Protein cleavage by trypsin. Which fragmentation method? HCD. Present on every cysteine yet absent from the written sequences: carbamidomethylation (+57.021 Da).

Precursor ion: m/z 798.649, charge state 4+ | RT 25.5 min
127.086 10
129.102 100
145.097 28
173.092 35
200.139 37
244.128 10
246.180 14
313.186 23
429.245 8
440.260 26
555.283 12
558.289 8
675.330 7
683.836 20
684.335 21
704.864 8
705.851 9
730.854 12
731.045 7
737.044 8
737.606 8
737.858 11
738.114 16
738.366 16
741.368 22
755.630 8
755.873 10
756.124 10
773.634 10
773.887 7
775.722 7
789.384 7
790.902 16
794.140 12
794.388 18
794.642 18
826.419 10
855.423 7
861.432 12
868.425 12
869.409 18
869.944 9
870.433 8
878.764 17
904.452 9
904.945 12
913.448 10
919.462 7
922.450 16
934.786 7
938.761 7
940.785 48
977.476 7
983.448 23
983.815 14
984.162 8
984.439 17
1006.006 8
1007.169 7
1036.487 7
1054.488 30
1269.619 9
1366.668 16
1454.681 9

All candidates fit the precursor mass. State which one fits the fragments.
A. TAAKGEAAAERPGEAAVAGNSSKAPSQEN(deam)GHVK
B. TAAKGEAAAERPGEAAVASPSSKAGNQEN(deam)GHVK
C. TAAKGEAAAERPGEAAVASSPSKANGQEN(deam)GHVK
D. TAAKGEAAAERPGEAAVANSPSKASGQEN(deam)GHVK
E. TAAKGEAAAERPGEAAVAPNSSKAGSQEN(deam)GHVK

Choice C, TAAKGEAAAERPGEAAVASSPSKANGQEN(deam)GHVK. Matched fragment ions of the b and y series: 15 for A, 20 for B, 24 for C, 16 for D and 15 for E.

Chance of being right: 0.95
Marked peaks: 129.10 (y1-H2O) | 940.79 (y29+++) | 200.14 (int. AK) | 173.09 (b2) | 1054.49 (y10) | 145.10 (a2) | 440.26 (y4) | 983.45 (y9) | 313.19 (int. PSK) | 741.37 (b16++) | 684.34 (y6) | 683.84 (y13++) | 794.64 (prec-NH3++++ isotope) | 794.39 (prec-NH3++++) | 869.41 (y8) | 878.76 (y27+++) | 1366.67 (y13) | 790.90 (b17++) | 246.18 (y2) | 555.28 (y5) | 861.43 (b19-NH3++) | 904.95 (b20-NH3++) | 794.14 (prec-H2O++++) | 244.13 (b3) | 826.42 (b18++) | 913.45 (b20++) | 1269.62 (y12) | 705.85 (b15++) | 869.94 (b19++) | 904.45 (b20-H2O++) | 429.25 (b5) | 737.04 (b24+++) | 558.29 (b6) | 1007.17 (y31+++) | 675.33 (y13-NH3++)